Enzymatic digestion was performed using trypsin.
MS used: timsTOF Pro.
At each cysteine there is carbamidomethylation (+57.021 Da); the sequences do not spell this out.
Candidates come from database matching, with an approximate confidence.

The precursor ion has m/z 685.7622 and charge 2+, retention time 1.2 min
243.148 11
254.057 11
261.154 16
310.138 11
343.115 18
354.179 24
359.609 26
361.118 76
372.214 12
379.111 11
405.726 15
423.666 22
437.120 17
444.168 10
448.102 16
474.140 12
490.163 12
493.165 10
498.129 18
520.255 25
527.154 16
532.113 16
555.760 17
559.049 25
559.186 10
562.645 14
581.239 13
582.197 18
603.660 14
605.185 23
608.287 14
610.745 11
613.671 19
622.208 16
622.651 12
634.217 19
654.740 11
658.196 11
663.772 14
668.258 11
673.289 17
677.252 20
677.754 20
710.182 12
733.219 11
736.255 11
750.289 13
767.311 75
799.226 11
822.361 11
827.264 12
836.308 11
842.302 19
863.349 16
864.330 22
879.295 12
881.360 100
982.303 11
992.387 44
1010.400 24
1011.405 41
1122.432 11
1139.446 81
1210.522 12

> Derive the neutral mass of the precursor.
M = (m/z − 1.00728) × 2 = 1369.510 Da.

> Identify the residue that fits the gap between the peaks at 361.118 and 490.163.
The separation is 129.045, consistent with glutamate (E) at residue mass 129.043.

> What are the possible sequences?
CAEENCSMQNK
Probability correct: 99%
Alternative assignments: none in contention

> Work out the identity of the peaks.
881.360 is y7, 1139.446 is y9, 361.118 is b3, 767.311 is y6, 992.387 is y8-H2O, 520.255 is y4, 1010.400 is y8, 864.330 is y7-NH3, 677.754 is precursor-NH3++ isotope, 677.252 is precursor-NH3++, 261.154 is y2, 863.349 is y7-H2O, 750.289 is y6-NH3, 490.163 is b4, 379.111 is CSM internal, 982.303 is b8, 1122.432 is y9-NH3

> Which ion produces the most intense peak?
The ion at m/z 881.360 is y7, corresponding to the last 7 residues (NCSMQNK), charge 1+.

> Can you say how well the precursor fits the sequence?
Expected m/z 685.7603; deviation +2.8 ppm.

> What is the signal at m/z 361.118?
You are looking at b3 at m/z 361.118, which corresponds to the first 3 residues (CAE), charge 1+.